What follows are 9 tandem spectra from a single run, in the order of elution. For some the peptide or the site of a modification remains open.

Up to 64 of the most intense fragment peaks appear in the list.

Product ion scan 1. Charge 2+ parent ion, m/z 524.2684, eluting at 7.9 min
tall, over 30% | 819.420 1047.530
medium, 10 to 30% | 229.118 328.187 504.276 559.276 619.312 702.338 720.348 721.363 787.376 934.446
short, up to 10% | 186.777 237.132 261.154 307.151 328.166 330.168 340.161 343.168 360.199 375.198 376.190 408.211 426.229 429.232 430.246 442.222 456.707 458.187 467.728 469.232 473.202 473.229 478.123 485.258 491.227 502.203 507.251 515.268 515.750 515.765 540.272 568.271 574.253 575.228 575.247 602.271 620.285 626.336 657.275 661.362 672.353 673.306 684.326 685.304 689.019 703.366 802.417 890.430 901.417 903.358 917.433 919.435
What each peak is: 261.154 = y2+; 376.190 = y3+; 504.276 = y4+; 619.312 = y5+; 720.348 = y6+; 819.420 = y7+; 934.446 = y8+; 467.728 = y8++; 229.118 = b2+; 328.187 = b3+; 429.232 = b4+; 672.353 = b6+; 787.376 = b7+; 901.417 = b8+; 602.271 = y5-NH3+; 702.338 = y6-H2O+; 917.433 = y8-NH3+; 328.166 = b6-NH3++; 515.268 = prec-H2O++; 515.750 = prec-NH3++; 1047.530 = prec+
Ranking: {"LDVTDKDNK": "99%"}
Modifications: none

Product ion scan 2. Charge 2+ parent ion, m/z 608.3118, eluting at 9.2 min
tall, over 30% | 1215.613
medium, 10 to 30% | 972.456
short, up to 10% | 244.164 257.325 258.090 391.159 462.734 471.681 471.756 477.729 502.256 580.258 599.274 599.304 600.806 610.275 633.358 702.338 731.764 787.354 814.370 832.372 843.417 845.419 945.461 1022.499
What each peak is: 244.164 = y2+; 471.756 = y9++; 843.417 = b8+; 972.456 = b9+; 477.729 = b9-H2O++; 599.304 = prec-H2O++; 1215.613 = prec+
Ranking: {"IC(cam)ARPSGTEPK": "90%"}
Modifications: carbamidomethylation on C2

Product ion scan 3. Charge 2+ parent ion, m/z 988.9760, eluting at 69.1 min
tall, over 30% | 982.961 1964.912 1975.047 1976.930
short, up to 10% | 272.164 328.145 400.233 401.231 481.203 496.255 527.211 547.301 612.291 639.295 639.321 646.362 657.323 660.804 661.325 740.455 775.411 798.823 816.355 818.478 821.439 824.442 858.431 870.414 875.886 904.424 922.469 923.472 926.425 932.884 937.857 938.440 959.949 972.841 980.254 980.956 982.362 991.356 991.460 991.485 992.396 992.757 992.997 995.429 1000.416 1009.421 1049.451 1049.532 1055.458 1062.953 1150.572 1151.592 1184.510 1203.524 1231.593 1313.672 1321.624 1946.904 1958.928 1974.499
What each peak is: 400.233 = y3+; 547.301 = y4+; 646.362 = y5+; 775.411 = y6+; 922.469 = y7+; 612.291 = y10++; 660.804 = y11++; 875.886 = y15++; 657.323 = b6+; 926.425 = b9+; 1055.458 = b10+; 639.321 = b6-H2O+; 1184.510 = b11-H2O+; 1976.930 = prec+
Ranking: {"ILNSDNPDGEFEVFQPR": "90%"}
Modifications: none

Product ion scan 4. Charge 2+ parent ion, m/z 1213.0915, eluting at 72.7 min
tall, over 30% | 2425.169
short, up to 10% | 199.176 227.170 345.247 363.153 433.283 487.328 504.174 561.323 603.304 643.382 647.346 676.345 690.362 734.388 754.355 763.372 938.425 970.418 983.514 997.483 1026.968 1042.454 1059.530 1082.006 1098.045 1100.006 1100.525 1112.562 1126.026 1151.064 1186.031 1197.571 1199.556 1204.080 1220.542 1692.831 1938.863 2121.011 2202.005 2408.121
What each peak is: 345.247 = y3+; 561.323 = y5+; 676.345 = y6+; 763.372 = y7+; 997.483 = y9+; 1938.863 = y18+; 1100.006 = y20++; 487.328 = b4+; 647.346 = b5+; 734.388 = b6+; 1059.530 = b9+; 1204.080 = prec-H2O++; 2425.169 = prec+
Ranking: {"IIFLC(cam)SPNNPTGNSFSDESVVK": "90%"}
Modifications: carbamidomethylation on C5; Organism: Flavobacterium johnsoniae

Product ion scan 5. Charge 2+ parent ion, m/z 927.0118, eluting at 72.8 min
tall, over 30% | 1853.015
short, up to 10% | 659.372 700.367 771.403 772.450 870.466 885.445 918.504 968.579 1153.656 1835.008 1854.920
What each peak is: 659.372 = y6+; 772.450 = y7+; 968.579 = y9+; 1153.656 = y11+; 870.466 = y17++; 700.367 = b7+; 771.403 = b8+; 885.445 = b9+; 918.504 = prec-NH3++; 1853.015 = prec+
Ranking: {"LPTGPYAANPVIVNALDK": "90%"}
Modifications: none; Organism: Flavobacterium johnsoniae

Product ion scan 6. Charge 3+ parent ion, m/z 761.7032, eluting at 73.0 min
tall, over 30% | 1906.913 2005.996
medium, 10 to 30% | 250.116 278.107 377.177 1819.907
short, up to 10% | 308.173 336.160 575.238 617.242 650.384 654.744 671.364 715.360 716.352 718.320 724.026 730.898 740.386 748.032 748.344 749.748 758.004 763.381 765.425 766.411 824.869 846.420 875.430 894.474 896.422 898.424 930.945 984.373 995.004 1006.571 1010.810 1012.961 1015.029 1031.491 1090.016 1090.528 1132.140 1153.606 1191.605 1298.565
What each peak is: 650.384 = y5+; 765.425 = y6+; 1006.571 = y8+; 1153.606 = y9+; 730.898 = y12++; 1819.907 = y15+; 1906.913 = y16+; 2005.996 = y17+; 377.177 = b3+; 575.238 = b5-H2O+; 250.116 = a2+; 308.173 = internal AVH
Ranking: {"NYVSEDDAVHFIQDKFDIK": "90%"}
Modifications: none; Organism: Flavobacterium johnsoniae

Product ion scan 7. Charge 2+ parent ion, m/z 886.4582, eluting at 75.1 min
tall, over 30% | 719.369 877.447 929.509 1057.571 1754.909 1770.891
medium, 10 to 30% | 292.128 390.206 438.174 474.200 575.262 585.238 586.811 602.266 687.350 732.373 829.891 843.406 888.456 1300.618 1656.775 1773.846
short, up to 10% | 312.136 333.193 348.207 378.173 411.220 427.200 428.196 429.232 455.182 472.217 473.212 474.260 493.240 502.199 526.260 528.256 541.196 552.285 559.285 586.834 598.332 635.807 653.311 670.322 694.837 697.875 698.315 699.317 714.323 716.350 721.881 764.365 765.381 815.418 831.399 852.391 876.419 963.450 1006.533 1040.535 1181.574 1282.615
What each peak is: 719.369 = y6+; 929.509 = y8+; 1057.571 = y9+; 292.128 = b2+; 602.266 = b4+; 843.406 = b6+; 815.418 = y7-NH3+; 1040.535 = y9-NH3+; 732.373 = y12-NH3++; 438.174 = b3-NH3+; 585.238 = b4-NH3+; 698.315 = b5-NH3+; 427.200 = a3+; 877.447 = prec-H2O++; 474.200 = internal YYF; 552.285 = internal YFLQ
Ranking: {"QYYFLQPLTSNIER": "90%"}
Modifications: none; Organism: Flavobacterium johnsoniae

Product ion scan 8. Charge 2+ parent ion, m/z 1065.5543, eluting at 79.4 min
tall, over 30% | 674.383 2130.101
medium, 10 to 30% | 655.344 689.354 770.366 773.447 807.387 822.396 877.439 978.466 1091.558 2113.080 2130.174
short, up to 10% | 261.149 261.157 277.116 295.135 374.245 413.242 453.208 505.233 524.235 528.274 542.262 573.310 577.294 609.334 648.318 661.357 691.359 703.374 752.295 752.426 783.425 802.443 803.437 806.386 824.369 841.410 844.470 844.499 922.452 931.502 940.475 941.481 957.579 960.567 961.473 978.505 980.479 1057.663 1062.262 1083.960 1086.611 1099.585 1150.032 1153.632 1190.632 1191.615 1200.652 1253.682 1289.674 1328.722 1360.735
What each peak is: 648.318 = y6+; 806.386 = y8+; 877.439 = y9+; 978.466 = y10+; 1091.558 = y11+; 1190.632 = y12+; 1289.674 = y13+; 1360.735 = y14+; 542.262 = b5+; 655.344 = b6+; 770.366 = b7+; 841.410 = b8+; 940.475 = b9+; 1253.682 = b12+; 453.208 = b4-H2O+; 824.369 = b8-NH3+; 922.452 = b9-H2O+; 2130.101 = prec+; 941.481 = b9+ isotope
Ranking: {"ENINALDAVVITAGTLESGDK": "99%"}
Modifications: none; Organism: Flavobacterium johnsoniae
Further peaks fit a co-eluting peptide: EVFEIALQNEIAVTQAINK (2+), giving 261.157 = y2+; 505.233 = b4+; 674.383 = y6+; 689.354 = b6+; 957.579 = y9+; 1086.611 = y10+; 1328.722 = y12+

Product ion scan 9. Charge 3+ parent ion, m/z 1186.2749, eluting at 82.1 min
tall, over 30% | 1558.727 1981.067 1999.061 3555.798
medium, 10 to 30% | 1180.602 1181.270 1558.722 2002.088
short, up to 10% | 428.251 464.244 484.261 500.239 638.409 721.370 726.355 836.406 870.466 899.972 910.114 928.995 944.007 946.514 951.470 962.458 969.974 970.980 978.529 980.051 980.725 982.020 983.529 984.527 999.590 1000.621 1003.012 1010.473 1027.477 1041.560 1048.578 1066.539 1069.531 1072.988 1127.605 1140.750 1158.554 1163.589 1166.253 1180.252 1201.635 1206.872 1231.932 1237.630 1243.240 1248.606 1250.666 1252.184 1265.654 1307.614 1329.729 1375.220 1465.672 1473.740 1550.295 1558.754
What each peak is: 464.244 = y4+; 1027.477 = y9+; 1558.727 = y14+; 836.406 = y15++; 1999.061 = b18+; 1265.654 = b23++; 1473.740 = b27++; 1981.067 = b18-H2O+; 1180.252 = prec-H2O+++; 428.251 = internal TVIN
Ranking: {"KDLLQNNTTDITTVINTIPGVFMQSSNFTTSR": "60%"}

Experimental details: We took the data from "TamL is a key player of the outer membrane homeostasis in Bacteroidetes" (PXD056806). Biological source: Flavobacterium johnsoniae. The digesting enzyme was trypsin. Recorded on timsTOF Pro.